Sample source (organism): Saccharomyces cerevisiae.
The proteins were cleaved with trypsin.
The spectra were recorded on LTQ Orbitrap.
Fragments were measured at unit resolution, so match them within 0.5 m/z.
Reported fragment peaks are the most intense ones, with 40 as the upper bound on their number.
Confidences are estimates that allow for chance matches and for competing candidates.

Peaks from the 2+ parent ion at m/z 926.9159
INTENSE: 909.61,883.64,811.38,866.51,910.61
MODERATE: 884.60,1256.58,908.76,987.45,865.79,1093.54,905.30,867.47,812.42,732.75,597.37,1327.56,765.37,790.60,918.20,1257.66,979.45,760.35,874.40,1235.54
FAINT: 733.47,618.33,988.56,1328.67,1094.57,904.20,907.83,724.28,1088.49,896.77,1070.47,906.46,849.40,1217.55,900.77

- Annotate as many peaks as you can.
  618.33: y5 | 765.37: y6 | 866.51: y7 | 979.45: y8 | 1093.54: y9 | 1256.58: y10 | 1327.56: y11 | 790.60: y13 2+ | 883.64: y14 2+ | 597.37: b5 | 760.35: b6 | 874.40: b7 | 987.45: b8 | 1088.49: b9 | 1235.54: b10 | 849.40: y7-NH3 | 1070.47: b9-H2O | 1217.55: b10-H2O | 918.20: prec-H2O 2+ | 867.47: y7 13C | 988.56: b8 13C | 1094.57: y9 13C | 1257.66: y10 13C | 1328.67: y11 13C

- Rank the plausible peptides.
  {"SWDHAYNITFNNQDK": "secure, 99%"}

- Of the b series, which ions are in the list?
  b5, b6, b7, b8, b9 and b10.

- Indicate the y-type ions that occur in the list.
  y5, y6, y7, y8, y9, y10, y11, y13 and y14.

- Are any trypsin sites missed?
  None present.